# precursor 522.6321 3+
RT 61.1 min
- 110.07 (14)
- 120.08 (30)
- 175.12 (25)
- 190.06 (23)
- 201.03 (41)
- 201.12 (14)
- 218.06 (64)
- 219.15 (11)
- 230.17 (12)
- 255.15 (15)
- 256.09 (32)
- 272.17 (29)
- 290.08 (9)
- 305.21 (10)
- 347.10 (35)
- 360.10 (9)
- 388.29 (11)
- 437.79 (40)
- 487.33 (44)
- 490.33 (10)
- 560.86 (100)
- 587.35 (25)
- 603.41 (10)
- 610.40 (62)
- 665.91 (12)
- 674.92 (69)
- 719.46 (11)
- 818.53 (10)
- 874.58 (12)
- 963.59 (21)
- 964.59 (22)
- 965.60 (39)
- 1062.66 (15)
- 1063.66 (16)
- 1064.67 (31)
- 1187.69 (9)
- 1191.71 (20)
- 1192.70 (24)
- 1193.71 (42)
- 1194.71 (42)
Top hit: GC(cam)EVFVGK(tmtpro)IPR
Reliability: 99%
Formula: C64[13C]7H117N17[15N]2O18S
Share of listed intensity explained: 56%
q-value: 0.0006
Neutral mass: 1564.874 Da
Stretches of unproven order: G1-C2, G7-I9
Explained peaks:
120.08  imm(F)
175.12  y1
190.06  a2
218.06  b2
255.15  y2-NH3
272.17  y2
290.08  int. C(cam)E
305.21  intact tag
347.10  b3
437.79  y5++
487.33  y6++
490.33  int. GK(tmtpro)
560.86  y7++
603.41  int. GK(tmtpro)I
610.40  y8++
665.91  y9-H2O++
674.92  y9++
874.58  y5

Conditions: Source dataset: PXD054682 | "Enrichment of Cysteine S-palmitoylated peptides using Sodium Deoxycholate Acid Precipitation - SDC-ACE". Species in the dataset: Acyrthosiphon pisum and Mus musculus. Sample details: material: tissue membrane protein fraction (pooled TMT mix of six tissues); tmt channels: kidney, heart, brain, liver, brown adipose tissue, white adipose tissue (2 replicates each), tissue mixture; extract: SDC-ACE enriched de-palmitoylated peptides; method: TMTpro labelling, high pH RP fractionation, Orbitrap Exploris 480, HCD; fraction: high pH fraction 04. The enzyme used for digestion was trypsin. MS2 fragmentation method: HCD.